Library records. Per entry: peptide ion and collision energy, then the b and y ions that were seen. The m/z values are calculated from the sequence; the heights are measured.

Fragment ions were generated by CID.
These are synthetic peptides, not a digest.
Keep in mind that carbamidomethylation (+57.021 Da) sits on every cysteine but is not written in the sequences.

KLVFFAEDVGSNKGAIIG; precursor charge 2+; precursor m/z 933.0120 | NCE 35
{341.255, 4} b3,
{488.323, 7} b4,
{515.780, 2} y11++,
{558.361, 2} y6,
{580.301, 1} y12++,
{597.314, 4} b11++,
{635.392, 13} b5,
{672.404, 3} y7,
{689.354, 2} y14++,
{706.429, 12} b6,
{718.383, 4} b13++,
{746.893, 4} b14++,
{759.436, 8} y8,
{762.888, 1} y15++,
{782.412, 33} b15++,
{812.422, 3} y16++,
{816.457, 26} y9,
{835.471, 17} b7,
{838.954, 100} b16++,
{868.965, 5} y17++,
{895.496, 77} b17++,
{915.526, 21} y10,
{950.498, 19} b8,
{1030.553, 9} y11,
{1049.567, 44} b9,
{1106.588, 9} b10,
{1159.595, 8} y12,
{1193.620, 8} b11,
{1230.632, 10} y13,
{1307.663, 8} b12,
{1377.701, 8} y14,
{1435.758, 8} b13,
{1524.769, 8} y15,
{1563.817, 4} b15,
{1623.838, 3} y16

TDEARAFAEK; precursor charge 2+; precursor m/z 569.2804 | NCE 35
{217.082, 6} b2,
{276.155, 5} y2,
{346.124, 3} b3,
{347.193, 9} y3,
{396.722, 22} y7++,
{417.162, 2} b4,
{431.706, 1} b8++,
{461.243, 100} y8++,
{494.261, 5} y4,
{496.228, 5} b9++,
{518.757, 11} y9++,
{644.300, 5} b6,
{721.399, 4} y6,
{791.368, 13} b7,
{792.436, 15} y7,
{862.405, 22} b8,
{921.479, 6} y8,
{991.448, 43} b9

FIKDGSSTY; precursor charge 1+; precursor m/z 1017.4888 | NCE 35
{370.161, 5} y3,
{389.255, 4} b3,
{457.193, 6} y4,
{504.282, 37} b4,
{514.214, 3} y5,
{561.303, 8} b5,
{629.241, 6} y6,
{648.335, 23} b6,
{735.367, 24} b7,
{757.336, 100} y7,
{836.415, 55} b8,
{870.420, 8} y8

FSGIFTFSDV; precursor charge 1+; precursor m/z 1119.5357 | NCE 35
{405.213, 3} b4,
{467.214, 3} y4,
{552.282, 15} b5,
{568.261, 15} y5,
{653.329, 25} b6,
{715.330, 33} y6,
{800.398, 52} b7,
{828.414, 17} y7,
{885.435, 11} y8,
{887.430, 10} b8,
{972.467, 3} y9,
{1002.457, 100} b9

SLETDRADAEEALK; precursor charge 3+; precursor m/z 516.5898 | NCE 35
{201.123, 9} b2,
{330.166, 2} b3,
{501.764, 2} y9++,
{559.278, 3} y10++,
{609.802, 11} y11++,
{660.356, 2} y6,
{674.323, 100} y12++,
{730.865, 4} y13++